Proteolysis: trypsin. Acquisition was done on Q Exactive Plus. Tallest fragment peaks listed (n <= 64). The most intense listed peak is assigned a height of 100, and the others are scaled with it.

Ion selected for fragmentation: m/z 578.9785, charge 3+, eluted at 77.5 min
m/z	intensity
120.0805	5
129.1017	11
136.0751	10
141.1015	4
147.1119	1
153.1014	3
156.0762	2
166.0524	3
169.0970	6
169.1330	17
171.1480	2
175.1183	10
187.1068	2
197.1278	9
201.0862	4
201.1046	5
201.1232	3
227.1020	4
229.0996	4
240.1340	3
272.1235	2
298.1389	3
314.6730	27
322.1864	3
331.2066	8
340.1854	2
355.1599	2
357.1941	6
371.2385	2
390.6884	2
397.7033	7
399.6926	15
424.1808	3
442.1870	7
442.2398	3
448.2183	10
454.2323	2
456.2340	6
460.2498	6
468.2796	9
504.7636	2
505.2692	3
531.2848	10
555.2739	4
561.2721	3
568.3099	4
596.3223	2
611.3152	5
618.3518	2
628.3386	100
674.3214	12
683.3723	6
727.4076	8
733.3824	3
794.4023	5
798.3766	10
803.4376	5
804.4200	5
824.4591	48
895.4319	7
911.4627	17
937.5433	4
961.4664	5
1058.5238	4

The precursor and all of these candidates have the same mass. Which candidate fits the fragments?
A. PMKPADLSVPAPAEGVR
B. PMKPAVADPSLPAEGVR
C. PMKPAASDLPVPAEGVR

C
The number of matched b and y ions is 8 for A, 9 for B and 17 for C.

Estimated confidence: very strong
Matched peaks:
ion	m/z
y1	175.1183
y3	331.2066
y4	460.2498
y5	531.2848
y6	628.3386
y6^2	314.6730
y7	727.4076
y8	824.4591
y9	937.5433
b2	229.0996
b3	357.1941
b6	596.3223
b8	798.3766
b8^2	399.6926
b9	911.4627
b9^2	456.2340
b10^2	504.7636
y4-H2O	442.2398
y6-NH3	611.3152
b8-H2O^2	390.6884
a2	201.1046
int. PA-CO	141.1015
int. PA	169.0970
int. PV-CO	169.1330
int. PV	197.1278
int. AE	201.0862
int. PAA	240.1340
int. PAE	298.1389
int. PAEG	355.1599
int. PAASDL	555.2739